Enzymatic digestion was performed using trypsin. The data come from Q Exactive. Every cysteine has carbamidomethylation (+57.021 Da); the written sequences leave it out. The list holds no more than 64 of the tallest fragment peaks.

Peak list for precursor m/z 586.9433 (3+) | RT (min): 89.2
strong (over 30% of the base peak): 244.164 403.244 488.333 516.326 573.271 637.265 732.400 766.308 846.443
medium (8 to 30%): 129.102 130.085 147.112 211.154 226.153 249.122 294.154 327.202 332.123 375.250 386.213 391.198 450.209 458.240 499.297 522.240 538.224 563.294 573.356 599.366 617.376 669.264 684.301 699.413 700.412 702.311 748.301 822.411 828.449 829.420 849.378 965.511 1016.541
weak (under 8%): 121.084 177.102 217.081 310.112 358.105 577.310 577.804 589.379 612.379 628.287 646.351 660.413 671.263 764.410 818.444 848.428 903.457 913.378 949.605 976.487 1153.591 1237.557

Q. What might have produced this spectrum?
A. RVFITDNFEDMM[+15.9949]PK (good, 95%)

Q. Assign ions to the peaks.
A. 129.10 is y1-H2O+, 130.09 is y1-NH3+, 147.11 is y1+, 217.08 is int TD, 226.15 is y2-H2O+, 244.16 is y2+, 327.20 is y3-CH4SO+, 375.25 is a3+, 386.21 is b3-NH3+, 391.20 is y3+, 403.24 is b3+, 458.24 is y4-CH4SO+, 488.33 is a4+, 499.30 is b4-NH3+, 516.33 is b4+, 522.24 is y4+, 573.27 is y5-CH4SO+, 589.38 is a5+, 599.37 is b5-H2O+, 617.38 is b5+, 637.27 is y5+, 702.31 is y6-CH4SO+, 732.40 is b6+, 748.30 is y6-H2O+, 766.31 is y6+, 818.44 is a7+, 829.42 is b7-NH3+, 846.44 is b7+, 849.38 is y7-CH4SO+, 913.38 is y7+, 976.49 is b8-NH3+

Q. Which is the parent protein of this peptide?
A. HSP90B (MEDL_30224, A0A8S3SEB5), residues 79 to 92.

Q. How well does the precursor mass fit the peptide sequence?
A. Theoretical m/z 586.9445; mass error -2.0 ppm.